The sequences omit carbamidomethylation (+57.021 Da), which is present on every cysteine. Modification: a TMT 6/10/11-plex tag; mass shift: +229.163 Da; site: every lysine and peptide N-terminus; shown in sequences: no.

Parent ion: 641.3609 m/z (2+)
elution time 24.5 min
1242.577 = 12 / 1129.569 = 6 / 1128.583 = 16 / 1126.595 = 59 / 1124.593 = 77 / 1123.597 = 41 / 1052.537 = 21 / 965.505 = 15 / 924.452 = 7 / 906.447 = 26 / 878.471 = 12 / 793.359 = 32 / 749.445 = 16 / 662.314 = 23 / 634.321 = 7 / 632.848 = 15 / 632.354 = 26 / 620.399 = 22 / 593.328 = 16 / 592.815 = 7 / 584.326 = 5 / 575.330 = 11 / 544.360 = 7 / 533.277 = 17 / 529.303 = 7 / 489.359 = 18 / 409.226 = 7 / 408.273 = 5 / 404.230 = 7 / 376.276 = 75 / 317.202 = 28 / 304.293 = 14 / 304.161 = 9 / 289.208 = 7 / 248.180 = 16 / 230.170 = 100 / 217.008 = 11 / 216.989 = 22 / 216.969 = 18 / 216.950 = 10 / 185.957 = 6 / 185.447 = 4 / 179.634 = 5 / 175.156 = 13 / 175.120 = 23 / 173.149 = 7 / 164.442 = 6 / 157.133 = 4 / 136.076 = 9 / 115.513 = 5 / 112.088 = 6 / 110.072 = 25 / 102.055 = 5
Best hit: SSEEMIK [firm]
Modifications: only the fixed ones; Molecular formula: C49[13C]8H98N10[15N]2O18S; Monoisotopic mass: 1280.7052 Da; Mass error: +1.6 ppm; Matched intensity: 47%; Backbone bonds with an ion: 6 of 6; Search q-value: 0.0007; From protein: Synergin gamma (Synrg, Q9JKC9); Residues: 1065-1071; Neutral mass: 1280.707 Da
Fragment matches: 230.170 = cleaved tag, 376.276 = y1, 793.359 = b5, 317.202 = b1, 906.447 = b6, 632.354 = parent-H2O^2, 662.314 = b4, 620.399 = y3, 489.359 = y2, 533.277 = b3, 749.445 = y4, 632.848 = parent-NH3^2, 965.505 = y6, 878.471 = y5, 289.208 = a1, 634.321 = a4, 404.230 = b2, 102.055 = imm E

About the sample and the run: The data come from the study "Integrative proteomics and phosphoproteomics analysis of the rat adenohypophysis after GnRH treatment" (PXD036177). Species of origin: Rattus norvegicus. Recorded for this sample: material: adenohypophysis; multiplexed conditions: negative control and GnRH (gonadorelin) treated. Digested with trypsin. Fragmentation: HCD; instrument: Q Exactive HF.